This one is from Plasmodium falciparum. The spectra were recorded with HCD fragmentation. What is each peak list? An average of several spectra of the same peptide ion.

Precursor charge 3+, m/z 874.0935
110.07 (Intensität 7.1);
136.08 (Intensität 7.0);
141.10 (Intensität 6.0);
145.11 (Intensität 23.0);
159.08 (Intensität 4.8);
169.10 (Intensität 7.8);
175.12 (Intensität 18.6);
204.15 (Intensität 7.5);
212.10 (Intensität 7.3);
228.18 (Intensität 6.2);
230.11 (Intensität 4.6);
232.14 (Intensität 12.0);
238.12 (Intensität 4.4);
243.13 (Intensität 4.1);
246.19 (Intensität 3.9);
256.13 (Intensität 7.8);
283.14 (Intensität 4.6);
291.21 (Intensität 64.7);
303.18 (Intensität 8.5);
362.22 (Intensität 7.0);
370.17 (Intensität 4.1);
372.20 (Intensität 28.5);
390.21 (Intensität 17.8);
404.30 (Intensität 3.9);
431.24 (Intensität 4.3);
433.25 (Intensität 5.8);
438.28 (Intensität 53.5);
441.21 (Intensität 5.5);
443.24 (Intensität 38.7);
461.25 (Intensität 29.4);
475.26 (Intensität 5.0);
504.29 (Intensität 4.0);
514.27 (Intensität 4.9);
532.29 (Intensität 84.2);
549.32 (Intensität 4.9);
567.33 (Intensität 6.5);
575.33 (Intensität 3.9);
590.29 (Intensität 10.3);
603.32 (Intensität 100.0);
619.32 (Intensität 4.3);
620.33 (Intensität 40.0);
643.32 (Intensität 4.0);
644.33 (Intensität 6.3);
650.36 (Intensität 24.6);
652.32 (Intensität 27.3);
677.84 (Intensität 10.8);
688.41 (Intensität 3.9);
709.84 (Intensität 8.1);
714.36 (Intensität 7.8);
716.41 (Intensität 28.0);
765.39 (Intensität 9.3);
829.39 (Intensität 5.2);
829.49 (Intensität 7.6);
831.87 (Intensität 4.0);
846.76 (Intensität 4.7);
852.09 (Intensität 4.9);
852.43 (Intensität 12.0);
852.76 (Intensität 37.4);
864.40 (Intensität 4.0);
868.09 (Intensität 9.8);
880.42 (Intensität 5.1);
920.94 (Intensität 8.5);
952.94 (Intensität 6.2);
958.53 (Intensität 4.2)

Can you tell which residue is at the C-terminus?
Lysine, K.

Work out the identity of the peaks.
291.21 is y1, 438.28 is y2, 567.33 is y3, 714.36 is y4, 829.39 is y5, 652.32 is y8^2+, 709.84 is y9^2+, 831.87 is y11^2+, 952.94 is y13^2+, 232.14 is b1, 303.18 is b2, 390.21 is b3, 461.25 is b4, 532.29 is b5, 603.32 is b6, 716.41 is b7, 829.49 is b8, 958.53 is b9, 549.32 is y3-H2O, 650.36 is y4-CH4SO, 765.39 is y5-CH4SO, 880.42 is y6-CH4SO, 620.33 is y8-CH4SO^2+, 643.32 is y8-H2O^2+, 677.84 is y9-CH4SO^2+, 920.94 is y13-CH4SO^2+, 372.20 is b3-H2O, 443.24 is b4-H2O, 514.27 is b5-H2O, 204.15 is a1, 362.22 is a3, 433.25 is a4, 504.29 is a5, 575.33 is a6, 688.41 is a7, 852.76 is precursor-CH4SO^3+, 868.09 is precursor-H2O^3+, 159.08 is int. AS, 212.10 is int. ASA-H2O, 230.11 is int. ASA, 243.13 is int. LE, 475.26 is int. DSK[iTRAQ4plex], 590.29 is int. DDSK[iTRAQ4plex], 145.11 is tag ion

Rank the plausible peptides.
[iTRAQ4plex]-SASAAAILEEDDSK[iTRAQ4plex]DDM[Oxidation]EFK[iTRAQ4plex] [secure, 99%]

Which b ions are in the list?
b1, b2, b3, b4, b5, b6, b7, b8 and b9.

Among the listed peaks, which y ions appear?
y1, y2, y3, y4, y5, y8, y9, y11 and y13.

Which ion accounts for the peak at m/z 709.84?
m/z: 709.84 | Ion: y9^2+ | Description: the last 9 residues (DSKDDMEFK), charge 2+